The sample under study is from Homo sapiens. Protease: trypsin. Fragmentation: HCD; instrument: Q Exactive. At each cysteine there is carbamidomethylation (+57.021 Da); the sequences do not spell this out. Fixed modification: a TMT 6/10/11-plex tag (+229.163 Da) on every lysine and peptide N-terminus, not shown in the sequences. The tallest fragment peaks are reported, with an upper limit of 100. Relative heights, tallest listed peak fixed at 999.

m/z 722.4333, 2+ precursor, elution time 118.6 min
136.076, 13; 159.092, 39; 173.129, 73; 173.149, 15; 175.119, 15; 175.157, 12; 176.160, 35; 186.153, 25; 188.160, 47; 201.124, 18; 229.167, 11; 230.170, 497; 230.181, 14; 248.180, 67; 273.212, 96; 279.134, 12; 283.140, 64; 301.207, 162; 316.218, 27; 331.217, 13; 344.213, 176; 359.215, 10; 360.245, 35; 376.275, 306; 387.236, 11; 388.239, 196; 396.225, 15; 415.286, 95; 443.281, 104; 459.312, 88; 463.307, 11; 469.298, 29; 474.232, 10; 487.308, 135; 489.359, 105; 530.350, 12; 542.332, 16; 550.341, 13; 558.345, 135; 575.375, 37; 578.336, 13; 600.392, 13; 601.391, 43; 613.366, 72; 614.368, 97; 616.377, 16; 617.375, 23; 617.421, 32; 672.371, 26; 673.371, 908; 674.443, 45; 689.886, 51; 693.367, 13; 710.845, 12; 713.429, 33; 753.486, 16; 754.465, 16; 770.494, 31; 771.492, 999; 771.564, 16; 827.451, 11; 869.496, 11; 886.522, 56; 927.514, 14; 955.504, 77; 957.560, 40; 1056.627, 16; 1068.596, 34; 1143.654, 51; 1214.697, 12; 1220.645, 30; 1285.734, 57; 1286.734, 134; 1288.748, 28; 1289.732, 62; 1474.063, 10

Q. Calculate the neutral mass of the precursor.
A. 1442.852 Da, i.e. (m/z − 1.00728) × 2.

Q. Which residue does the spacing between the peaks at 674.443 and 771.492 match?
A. The gap amounts to 97.049; the matching residue is proline (P) at residue mass 97.053.

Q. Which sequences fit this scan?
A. ASVADPGQLK, firm, 99%

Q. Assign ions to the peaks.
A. [(376.275, "y1"), (489.359, "y2"), (617.421, "y3"), (674.443, "y4"), (771.492, "y5"), (886.522, "y6"), (957.560, "y7"), (1056.627, "y8"), (1143.654, "y9"), (301.207, "b1"), (388.239, "b2"), (487.308, "b3"), (558.345, "b4"), (673.371, "b5"), (827.451, "b7"), (955.504, "b8"), (1068.596, "b9"), (600.392, "y3-17"), (754.465, "y5-17"), (869.496, "y6-17"), (469.298, "b3-18"), (273.212, "a1"), (360.245, "a2"), (459.312, "a3"), (530.350, "a4"), (927.514, "a8"), (713.429, "p-18^2"), (283.140, "PGQ internal"), (396.225, "PGQL internal"), (230.170, "whole tag")]

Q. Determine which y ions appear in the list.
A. y1, y2, y3, y4, y5, y6, y7, y8 and y9.

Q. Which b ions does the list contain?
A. b1, b2, b3, b4, b5, b7, b8 and b9.

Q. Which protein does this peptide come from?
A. Synaptotagmin-like protein 1 (SYTL1, Q8IYJ3), residues 68 to 77.

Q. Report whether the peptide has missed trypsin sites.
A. Zero.